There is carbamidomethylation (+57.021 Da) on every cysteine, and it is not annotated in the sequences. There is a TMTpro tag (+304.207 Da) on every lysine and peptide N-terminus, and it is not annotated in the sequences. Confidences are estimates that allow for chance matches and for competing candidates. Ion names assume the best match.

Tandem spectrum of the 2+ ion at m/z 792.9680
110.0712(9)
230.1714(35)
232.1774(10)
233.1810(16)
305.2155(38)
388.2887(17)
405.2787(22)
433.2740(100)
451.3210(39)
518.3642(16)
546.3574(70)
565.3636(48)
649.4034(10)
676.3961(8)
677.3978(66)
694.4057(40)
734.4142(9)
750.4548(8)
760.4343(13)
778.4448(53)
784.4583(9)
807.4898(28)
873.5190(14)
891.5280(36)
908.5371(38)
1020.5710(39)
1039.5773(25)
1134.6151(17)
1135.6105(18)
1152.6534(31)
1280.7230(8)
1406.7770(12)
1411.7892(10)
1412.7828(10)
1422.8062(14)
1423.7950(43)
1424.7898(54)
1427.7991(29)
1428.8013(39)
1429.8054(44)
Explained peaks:
451.3210: y1+ +K
565.3636: y2+ +N
694.4057: y3+ +E
807.4898: y4+ +L
908.5371: y5+ +T
1039.5773: y6+ +M
1152.6534: y7+ +L
433.2740: b1+ +Q
546.3574: b2+ +L
677.3978: b3+ +M
778.4448: b4+ +T
891.5280: b5+ +L
1020.5710: b6+ +E
1134.6151: b7+ +N
676.3961: y3-H2O+
760.4343: b4-H2O+
873.5190: b5-H2O+
405.2787: a1+
518.3642: a2+
649.4034: a3+
750.4548: a4+
784.4583: parent-NH3++
305.2155: cleaved tag
1135.6105: b7+ M+1
First choice: QLMTLENK
Reliability: very high, 99%
Modified residues: only the fixed ones
Backbone bonds with an ion: 7 of 7
From protein: Serine/threonine-protein kinase TAO1 (TAOK1, Q7L7X3)
Neutral mass: 1583.921 Da
Residues whose order the peaks leave open: none

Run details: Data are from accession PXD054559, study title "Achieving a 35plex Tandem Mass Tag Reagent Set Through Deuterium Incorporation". The sample derives from Homo sapiens. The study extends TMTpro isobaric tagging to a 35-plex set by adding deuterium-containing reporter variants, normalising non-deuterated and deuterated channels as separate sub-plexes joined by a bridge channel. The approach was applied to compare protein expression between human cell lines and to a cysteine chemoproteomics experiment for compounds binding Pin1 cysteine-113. Conditions of this sample: material: cells. The proteins underwent trypsin digestion. Dissociation method: HCD.